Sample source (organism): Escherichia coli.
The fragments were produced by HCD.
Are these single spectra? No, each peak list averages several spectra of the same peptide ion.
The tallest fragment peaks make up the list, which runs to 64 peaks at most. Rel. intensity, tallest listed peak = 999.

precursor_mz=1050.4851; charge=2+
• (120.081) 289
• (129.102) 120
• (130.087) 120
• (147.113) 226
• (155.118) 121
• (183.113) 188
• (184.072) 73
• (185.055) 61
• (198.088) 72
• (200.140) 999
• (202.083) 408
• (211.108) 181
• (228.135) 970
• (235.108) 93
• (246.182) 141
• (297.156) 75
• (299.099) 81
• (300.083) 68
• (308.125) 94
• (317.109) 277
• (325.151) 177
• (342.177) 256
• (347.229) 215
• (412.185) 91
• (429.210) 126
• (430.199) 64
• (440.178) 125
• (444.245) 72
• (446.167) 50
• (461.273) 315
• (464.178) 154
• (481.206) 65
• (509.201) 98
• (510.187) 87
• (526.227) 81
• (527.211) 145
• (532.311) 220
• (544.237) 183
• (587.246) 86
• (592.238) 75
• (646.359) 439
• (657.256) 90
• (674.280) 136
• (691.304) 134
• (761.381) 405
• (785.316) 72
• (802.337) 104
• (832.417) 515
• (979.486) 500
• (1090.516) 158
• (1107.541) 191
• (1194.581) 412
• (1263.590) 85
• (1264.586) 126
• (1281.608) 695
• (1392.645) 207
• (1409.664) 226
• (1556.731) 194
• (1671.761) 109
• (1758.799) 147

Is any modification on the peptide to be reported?
No.

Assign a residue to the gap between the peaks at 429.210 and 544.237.
Subtraction gives 115.027, which matches the residue mass of aspartate (D) (115.027).

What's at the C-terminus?
Lysine [K].

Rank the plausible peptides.
  NLNSDFQSSQFADNANTVK - 0.99

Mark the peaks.
120.08: immonium F, 129.10: y1-H2O, 130.09: y1-NH3, 147.11: y1, 184.07: internal-NS-H2O, 200.14: a2, 202.08: internal-NS, 211.11: b2-NH3, 228.14: b2, 246.18: y2, 299.10: internal-NSD-H2O, 317.11: internal-NSD, 325.15: b3-NH3, 342.18: b3, 347.23: y3, 412.19: b4-NH3, 429.21: b4, 430.20: internal-LNSD, 444.25: y4-NH3, 461.27: y4, 464.18: internal-NSDF, 526.23: b5-H2O, 527.21: b5-NH3, 532.31: y5, 544.24: b5, 646.36: y6, 674.28: b6-NH3, 691.30: b6, 761.38: y7, 802.34: b7-NH3, 832.42: y8, 979.49: y9, 1090.52: y10-NH3, 1107.54: y10, 1194.58: y11, 1263.59: y12-H2O, 1264.59: y12-NH3, 1281.61: y12, 1392.65: y13-NH3, 1409.66: y13, 1556.73: y14, 1671.76: y15, 1758.80: y16